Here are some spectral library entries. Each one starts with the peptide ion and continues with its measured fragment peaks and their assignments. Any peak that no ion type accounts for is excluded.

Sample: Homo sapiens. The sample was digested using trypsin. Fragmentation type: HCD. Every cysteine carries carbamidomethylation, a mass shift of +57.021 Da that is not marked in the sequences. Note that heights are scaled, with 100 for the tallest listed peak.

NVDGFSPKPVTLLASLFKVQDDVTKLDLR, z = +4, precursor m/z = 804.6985
120.081=9% imm(F)
175.119=7% y1
186.124=68% a2
214.119=27% b2
226.155=24% PK internal
276.171=9% FK internal
288.203=100% y2
313.187=7% SPK internal
329.147=6% b3
403.231=6% y3
422.767=6% y7^2
480.280=7% y8^2
505.241=5% a5
516.317=10% y4
533.236=8% b5
628.334=7% b12^2
644.410=8% y5
651.358=8% y11^2
715.406=14% y12^2
745.459=14% y6
788.940=23% y13^2
800.446=5% precursor-NH3^4
800.694=9% precursor-NH3^4 M+1
844.529=7% y7
866.177=5% y23^3
888.998=24% y15^2
895.188=7% y24^3
924.517=35% y16^2
959.553=9% y8
963.224=12% y26^3
976.873=9% b27^3
977.200=21% b27^3 M+1
981.057=14% y17^2
1001.564=37% y27^3
1074.580=9% y9
1124.579=5% b11-H2O
1142.588=12% b11
1186.188=14% y21^2
1202.639=14% y10
1255.673=13% b12
1301.710=16% y11
Probability correct: 0.99

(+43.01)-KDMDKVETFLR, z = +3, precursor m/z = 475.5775
120.081=18% imm(F)
175.119=29% y1
201.123=5% VE-CO internal
229.118=6% VE internal
244.129=8% DK internal
271.176=4% y2-NH3
288.203=10% y2
322.147=6% b5-H2O^2
371.681=8% b6-H2O^2
372.171=11% b6-NH3^2
380.686=14% b6^2
401.149=5% b3-NH3
418.175=10% b3
435.271=25% y3
436.694=4% b7-NH3^2
446.763=5% y7^2
469.575=13% precursor-H2O^3
469.903=53% precursor-NH3^3
504.279=6% y8^2
516.175=11% b4-NH3
533.202=26% b4
536.318=65% y4
644.271=9% b5-NH3
647.350=17% y5-H2O
661.297=33% b5
665.361=100% y5
764.426=22% y6
892.524=5% y7
1007.552=8% y8
Probability correct: 0.99

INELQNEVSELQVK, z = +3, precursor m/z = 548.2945
129.103=11% y1-H2O
130.087=7% y1-NH3
147.113=15% y1
189.089=9% SE-CO internal
199.072=4% SE-H2O internal
210.125=4% b2-H2O
211.108=6% b2-NH3
216.099=5% NE-CO internal
217.083=21% SE internal
226.083=36% NE-H2O internal
228.135=26% b2
242.151=28% LQ internal
243.110=5% QN internal
244.094=29% NE internal
246.183=20% y2
312.156=5% SEL-H2O internal
330.169=13% SEL internal
339.165=5% b3-H2O
340.151=5% b3-NH3
341.219=3% LQV internal
353.182=7% ELQ-H2O internal
356.231=12% y3-H2O
357.178=40% b3
357.216=11% y3-NH3
371.193=6% ELQ internal
372.154=11% QNE internal
374.242=11% y3
458.226=19% SELQ internal
470.262=18% b4
485.235=13% NELQ internal
487.326=37% y4
598.324=7% b5
616.370=16% y5
685.395=4% y6-H2O
695.339=6% b6-NH3
703.400=100% y6
712.367=5% b6
802.472=27% y7
841.403=11% b7
Probability correct: 0.99